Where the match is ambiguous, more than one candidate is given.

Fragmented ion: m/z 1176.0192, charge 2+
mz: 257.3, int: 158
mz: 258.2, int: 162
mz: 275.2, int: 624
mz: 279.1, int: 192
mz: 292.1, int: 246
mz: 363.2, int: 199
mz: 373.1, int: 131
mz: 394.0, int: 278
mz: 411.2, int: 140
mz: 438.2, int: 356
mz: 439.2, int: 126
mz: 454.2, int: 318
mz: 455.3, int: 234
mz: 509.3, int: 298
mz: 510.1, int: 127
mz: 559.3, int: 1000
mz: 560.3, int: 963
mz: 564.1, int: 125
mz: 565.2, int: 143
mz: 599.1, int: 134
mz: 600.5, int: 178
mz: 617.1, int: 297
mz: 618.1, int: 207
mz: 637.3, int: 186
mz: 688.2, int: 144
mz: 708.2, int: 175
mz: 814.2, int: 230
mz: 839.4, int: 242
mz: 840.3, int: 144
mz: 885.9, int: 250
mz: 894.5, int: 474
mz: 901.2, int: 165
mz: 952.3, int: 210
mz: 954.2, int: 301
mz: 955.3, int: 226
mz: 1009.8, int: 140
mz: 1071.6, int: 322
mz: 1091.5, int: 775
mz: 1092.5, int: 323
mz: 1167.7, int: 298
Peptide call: GIYDDQEEYFHDMAQAYKK - almost certain, 99%
Chemical formula: C105H147N25O35S
Precursor error: +1.1 ppm
Bond coverage: 9 of 18
Source protein: Uncharacterized protein YxjH (yxjH, P42319)
Organism: Bacillus subtilis
Order taken from the database: G1-D5, Q6-F10
Marked peaks: 275.2 y2; 438.2 y3; 439.2 y3 13C; 509.3 y4; 510.1 y4 13C; 564.1 b5; 637.3 y5; 708.2 y6; 839.4 y7; 840.3 y7 13C; 894.5 y14++; 954.2 y8; 955.3 y8 13C; 1091.5 y9; 1092.5 y9 13C

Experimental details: The sample is from Bacillus subtilis subsp. subtilis NCIB 3610 = ATCC 6051 = DSM 10. Experimental condition: strain: NCIB 3610; material: pellicle biofilm cells; time: 32 h. Protein cleavage by trypsin. The fragmentation method was HCD. Fragment tolerance: 0.5 m/z.